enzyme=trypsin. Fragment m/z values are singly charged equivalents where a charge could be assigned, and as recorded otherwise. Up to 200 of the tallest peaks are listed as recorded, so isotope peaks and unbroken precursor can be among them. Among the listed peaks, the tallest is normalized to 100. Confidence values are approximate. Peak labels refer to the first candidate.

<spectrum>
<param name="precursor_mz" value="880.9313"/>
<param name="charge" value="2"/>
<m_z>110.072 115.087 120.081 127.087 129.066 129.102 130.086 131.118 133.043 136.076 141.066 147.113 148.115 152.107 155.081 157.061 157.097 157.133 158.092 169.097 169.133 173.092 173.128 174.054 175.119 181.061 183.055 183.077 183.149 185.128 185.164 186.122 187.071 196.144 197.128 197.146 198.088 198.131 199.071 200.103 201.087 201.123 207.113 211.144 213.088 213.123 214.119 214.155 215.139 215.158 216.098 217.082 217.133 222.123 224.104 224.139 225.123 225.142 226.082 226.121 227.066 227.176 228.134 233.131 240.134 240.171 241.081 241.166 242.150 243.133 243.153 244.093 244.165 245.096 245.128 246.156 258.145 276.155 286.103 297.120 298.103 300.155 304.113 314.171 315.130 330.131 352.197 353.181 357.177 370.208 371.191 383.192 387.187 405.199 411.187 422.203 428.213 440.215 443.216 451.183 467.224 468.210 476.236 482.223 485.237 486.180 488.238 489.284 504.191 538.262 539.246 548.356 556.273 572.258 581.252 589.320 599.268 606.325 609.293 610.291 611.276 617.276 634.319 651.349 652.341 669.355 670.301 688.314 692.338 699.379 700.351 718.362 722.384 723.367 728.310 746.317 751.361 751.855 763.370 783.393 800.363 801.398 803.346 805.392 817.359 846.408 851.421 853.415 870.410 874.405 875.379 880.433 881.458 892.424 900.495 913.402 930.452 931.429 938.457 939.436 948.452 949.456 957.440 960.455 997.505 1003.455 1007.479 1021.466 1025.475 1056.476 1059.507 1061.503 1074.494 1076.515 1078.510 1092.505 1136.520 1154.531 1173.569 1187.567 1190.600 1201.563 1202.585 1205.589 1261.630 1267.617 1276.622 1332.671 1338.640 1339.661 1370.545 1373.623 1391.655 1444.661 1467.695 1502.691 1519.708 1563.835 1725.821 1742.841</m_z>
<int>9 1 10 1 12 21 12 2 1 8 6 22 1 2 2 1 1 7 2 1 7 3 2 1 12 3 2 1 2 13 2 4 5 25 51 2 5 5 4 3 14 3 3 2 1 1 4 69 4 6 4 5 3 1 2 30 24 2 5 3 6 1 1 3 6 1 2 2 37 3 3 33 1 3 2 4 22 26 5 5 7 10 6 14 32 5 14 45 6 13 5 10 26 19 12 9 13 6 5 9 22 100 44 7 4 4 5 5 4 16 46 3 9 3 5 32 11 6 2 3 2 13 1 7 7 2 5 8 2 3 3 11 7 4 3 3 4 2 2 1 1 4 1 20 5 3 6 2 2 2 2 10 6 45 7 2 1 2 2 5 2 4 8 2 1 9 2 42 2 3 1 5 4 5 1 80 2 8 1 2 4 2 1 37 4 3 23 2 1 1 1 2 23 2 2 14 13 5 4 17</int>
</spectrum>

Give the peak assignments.
129.102 y1-H2O | 130.086 y1-NH3 | 147.113 y1 | 148.115 y1 isotope | 157.133 int AL-CO | 173.092 int AE-CO | 183.077 int AE-H2O | 185.128 int AL | 187.071 int DA | 199.071 int ES-H2O | 201.087 int AE | 214.155 a2 | 215.139 int EL-CO | 215.158 a2 isotope | 216.098 int QD-CO | 217.082 int ES | 224.139 b2-H2O | 225.123 b2-NH3 | 225.142 b2-H2O isotope | 242.150 b2 | 243.133 int EL | 243.153 b2 isotope | 244.093 int QD | 245.096 int QD isotope | 258.145 y2-H2O | 276.155 y2 | 286.103 int ESS-H2O | 300.155 int DAL | 304.113 int ESS | 314.171 int LAE | 315.130 int QDA | 330.131 int AEE | 352.197 b3-H2O | 353.181 b3-NH3 | 357.177 int LQD | 370.208 b3 | 371.191 int DALA | 387.187 y3-H2O | 405.199 y3 | 428.213 int LQDA | 443.216 int ELAE | 467.224 b4-H2O | 468.210 b4-NH3 | 476.236 y4 | 485.237 b4 | 538.262 b5-H2O | 539.246 b5-NH3 | 556.273 b5 | 589.320 y5 | 651.349 b6-H2O | 669.355 b6 | 700.351 y6-H2O | 718.362 y6 | 722.384 b7-H2O | 723.367 b7-NH3 | 751.361 y14-H2O++ | 805.392 y7 | 851.421 b8-H2O | 892.424 y8 | 938.457 b9-H2O | 939.436 b9-NH3 | 1003.455 y9-H2O | 1021.466 y9 | 1074.494 y10-H2O | 1092.505 y10 | 1154.531 b11-H2O | 1205.589 y11 | 1267.617 b12-H2O | 1276.622 y12 | 1391.655 y13 | 1467.695 b14-H2O | 1502.691 y14-NH3 | 1519.708 y14

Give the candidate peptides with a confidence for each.
QLQDALAESSELAEEK (confidence 0.99)

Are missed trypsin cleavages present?
Missed sites: 0.

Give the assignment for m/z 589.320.
Peak at m/z 589.320, assigned y5: the last 5 residues (LAEEK), charge 1+.

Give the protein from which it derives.
ATP-binding cassette sub-family B member 10, mitochondrial (LOC118267372, A0A9R0D1Q2, Spodoptera frugiperda), residues 294 to 309 (other genes whose proteins hold it: 1).